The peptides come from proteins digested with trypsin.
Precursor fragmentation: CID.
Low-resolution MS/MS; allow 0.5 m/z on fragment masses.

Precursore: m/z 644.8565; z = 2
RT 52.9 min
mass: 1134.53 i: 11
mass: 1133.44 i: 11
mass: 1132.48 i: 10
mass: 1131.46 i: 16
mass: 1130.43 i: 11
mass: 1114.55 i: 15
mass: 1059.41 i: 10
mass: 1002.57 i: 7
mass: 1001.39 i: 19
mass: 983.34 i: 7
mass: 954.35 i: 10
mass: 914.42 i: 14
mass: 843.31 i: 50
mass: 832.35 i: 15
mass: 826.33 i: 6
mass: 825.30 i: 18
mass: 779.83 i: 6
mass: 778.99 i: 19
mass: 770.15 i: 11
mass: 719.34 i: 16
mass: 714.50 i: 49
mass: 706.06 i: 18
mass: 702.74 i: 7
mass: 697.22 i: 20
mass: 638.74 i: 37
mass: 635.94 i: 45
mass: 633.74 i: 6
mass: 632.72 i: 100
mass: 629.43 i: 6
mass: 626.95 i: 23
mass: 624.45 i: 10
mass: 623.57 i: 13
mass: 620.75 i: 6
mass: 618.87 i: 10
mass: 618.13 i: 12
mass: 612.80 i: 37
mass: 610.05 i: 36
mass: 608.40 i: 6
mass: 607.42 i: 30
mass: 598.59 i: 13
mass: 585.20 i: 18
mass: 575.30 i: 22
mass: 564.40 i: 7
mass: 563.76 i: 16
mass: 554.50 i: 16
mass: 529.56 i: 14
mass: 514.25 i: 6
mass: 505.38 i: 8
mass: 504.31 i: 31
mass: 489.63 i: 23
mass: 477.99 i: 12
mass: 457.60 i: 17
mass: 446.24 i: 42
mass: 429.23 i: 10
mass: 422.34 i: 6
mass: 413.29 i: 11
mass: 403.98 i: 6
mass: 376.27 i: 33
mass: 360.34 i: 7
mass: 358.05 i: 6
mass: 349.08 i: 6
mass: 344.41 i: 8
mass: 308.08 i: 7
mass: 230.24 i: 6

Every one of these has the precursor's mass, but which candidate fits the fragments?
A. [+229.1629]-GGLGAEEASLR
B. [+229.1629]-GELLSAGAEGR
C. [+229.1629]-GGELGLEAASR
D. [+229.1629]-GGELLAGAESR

Select A ([+229.1629]-GGLGAEEASLR).

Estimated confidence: near certain
Labelled peaks:
y4 446.24
y5 575.30
y8 832.35
b4 514.25
b5 585.20
b6 714.50
b7 843.31
b8 914.42
b9 1001.39
b10 1114.55
y3-NH3 358.05
b7-H2O 825.30
b9-H2O 983.34
a3 or y4-NH3 429.23
precursor-H2O^2 635.94
b7-H2O isotope 826.33